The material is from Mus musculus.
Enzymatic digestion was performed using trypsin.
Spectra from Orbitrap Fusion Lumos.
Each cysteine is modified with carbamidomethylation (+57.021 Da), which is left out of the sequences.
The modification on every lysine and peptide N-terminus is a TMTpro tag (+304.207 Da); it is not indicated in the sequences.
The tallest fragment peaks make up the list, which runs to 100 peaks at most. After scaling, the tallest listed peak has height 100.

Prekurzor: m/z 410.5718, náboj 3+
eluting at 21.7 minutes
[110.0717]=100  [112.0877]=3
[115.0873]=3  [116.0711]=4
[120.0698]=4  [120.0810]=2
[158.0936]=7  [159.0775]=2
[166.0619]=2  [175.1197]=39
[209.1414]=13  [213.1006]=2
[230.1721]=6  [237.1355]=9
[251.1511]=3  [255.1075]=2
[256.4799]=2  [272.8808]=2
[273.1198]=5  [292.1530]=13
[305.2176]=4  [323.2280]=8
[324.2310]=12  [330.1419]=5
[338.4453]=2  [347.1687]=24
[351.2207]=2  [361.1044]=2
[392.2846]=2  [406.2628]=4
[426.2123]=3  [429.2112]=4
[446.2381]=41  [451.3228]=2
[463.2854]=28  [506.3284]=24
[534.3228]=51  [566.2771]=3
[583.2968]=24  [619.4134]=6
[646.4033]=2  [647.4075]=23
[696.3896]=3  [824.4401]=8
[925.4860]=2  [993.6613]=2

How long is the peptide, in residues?
9 residues long.

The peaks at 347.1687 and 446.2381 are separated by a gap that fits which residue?
With a residue mass of 99.0684, valine (V) matches the gap of 99.0694.

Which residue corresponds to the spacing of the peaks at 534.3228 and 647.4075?
The gap amounts to 113.0847; the matching residue is leucine or isoleucine (L/I) at residue mass 113.0841.

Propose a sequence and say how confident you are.
1. TGAIHVGDR, probability 99%

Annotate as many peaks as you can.
175.1197 [y1], 347.1687 [y3], 446.2381 [y4], 583.2968 [y5], 292.1530 [y5++], 256.4799 [y7+++], 824.4401 [y8], 406.2628 [b1], 463.2854 [b2], 534.3228 [b3], 647.4075 [b4], 158.0936 [y1-NH3], 273.1198 [y2-NH3], 330.1419 [y3-NH3], 429.2112 [y4-NH3], 506.3284 [a3], 619.4134 [a4], 209.1414 [int(HV-CO)], 237.1355 [int(HV)], 251.1511 [int(IH)], 110.0717 [immonium H], 112.0877 [immonium R-NH3], 305.2176 [cleaved tag]